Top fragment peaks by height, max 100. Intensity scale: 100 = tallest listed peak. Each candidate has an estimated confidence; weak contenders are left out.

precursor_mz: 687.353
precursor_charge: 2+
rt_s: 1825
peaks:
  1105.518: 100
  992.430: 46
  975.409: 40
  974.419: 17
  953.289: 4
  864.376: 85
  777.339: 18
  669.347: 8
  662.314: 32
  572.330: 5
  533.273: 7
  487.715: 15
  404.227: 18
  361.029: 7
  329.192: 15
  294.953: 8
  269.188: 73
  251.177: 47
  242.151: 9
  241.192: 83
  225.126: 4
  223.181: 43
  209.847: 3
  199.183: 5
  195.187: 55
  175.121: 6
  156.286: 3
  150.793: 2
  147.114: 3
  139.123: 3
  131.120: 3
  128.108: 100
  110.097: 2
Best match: (ac)-ILIQSDEETQR (very high)
Theoretical neutral mass: 1372.6834 Da
Intensity explained: 80%
Cleavages seen: 8 of 10
Species: Homo sapiens
Fragment matches:
175.121  y1
404.227  y3
533.273  y4
662.314  y5
777.339  y6
864.376  y7
992.430  y8
1105.518  y9
269.188  b2
974.419  y8-18
975.409  y8-17
487.715  y8-18(2+)
251.177  b2-18
128.108  a1
241.192  a2
242.151  internal IQ

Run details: The sample comes from Homo sapiens. Protease: trypsin. Acquired with HCD fragmentation.